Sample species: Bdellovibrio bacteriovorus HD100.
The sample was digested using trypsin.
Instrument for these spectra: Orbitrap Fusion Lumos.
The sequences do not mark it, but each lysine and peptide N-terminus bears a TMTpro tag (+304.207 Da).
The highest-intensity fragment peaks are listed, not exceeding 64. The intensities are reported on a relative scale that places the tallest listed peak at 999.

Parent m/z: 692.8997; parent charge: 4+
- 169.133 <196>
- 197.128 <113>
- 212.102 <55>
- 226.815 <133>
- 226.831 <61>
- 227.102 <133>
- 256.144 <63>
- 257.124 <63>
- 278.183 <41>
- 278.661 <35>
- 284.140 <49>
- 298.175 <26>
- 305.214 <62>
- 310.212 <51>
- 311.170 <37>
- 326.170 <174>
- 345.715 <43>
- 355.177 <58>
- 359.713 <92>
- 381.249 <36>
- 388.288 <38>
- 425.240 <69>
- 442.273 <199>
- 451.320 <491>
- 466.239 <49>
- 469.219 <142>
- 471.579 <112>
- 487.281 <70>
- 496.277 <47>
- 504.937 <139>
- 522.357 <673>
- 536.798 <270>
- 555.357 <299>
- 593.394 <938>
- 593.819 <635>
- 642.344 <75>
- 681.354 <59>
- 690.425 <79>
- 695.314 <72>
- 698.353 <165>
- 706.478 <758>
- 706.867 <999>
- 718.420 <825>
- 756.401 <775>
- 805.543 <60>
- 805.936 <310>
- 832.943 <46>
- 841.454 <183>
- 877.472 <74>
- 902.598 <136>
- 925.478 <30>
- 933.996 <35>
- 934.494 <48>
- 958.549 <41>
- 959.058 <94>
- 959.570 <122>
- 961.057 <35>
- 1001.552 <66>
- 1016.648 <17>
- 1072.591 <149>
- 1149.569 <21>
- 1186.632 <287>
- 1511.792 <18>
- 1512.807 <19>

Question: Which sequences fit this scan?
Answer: HLYPWANPEVVAANPVIAAK, probability 99%

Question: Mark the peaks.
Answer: int PV-CO (169.133), int PV (197.128), int NP (212.102), int PE (227.102), int PW-CO (256.144), int AAN (257.124), b2^2+ (278.183), int PW (284.140), intact tag (305.214), int PVI (310.212), int NPV (311.170), int PEV (326.170), int PWA (355.177), b3^2+ (359.713), int PVIA (381.249), int PEVV (425.240), b1 (442.273), y1 (451.320), int PWAN (469.219), int PEVVA (496.277), y2 (522.357), b6^2+ (536.798), b2 (555.357), y3 (593.394), b7^2+ (593.819), b8^2+ (642.344), a3 (690.425), int PWANPE (695.314), b9-NH3^2+ (698.353), y4 (706.478), b9^2+ (706.867), b3 (718.420), b10^2+ (756.401), y5 (805.543), b11^2+ (805.936), b12-NH3^2+ (832.943), b12^2+ (841.454), y6 (902.598), b14-NH3^2+ (925.478), b14^2+ (933.996), b14^2+ M+1 (934.494), b5 (1001.552), y7 (1016.648), b6 (1072.591), b7 (1186.632), b10 (1511.792), b10 M+1 (1512.807)

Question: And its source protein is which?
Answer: Putative molybdopterin oxidoreductase (Bd1612, Q6MML5), residues 110 to 129.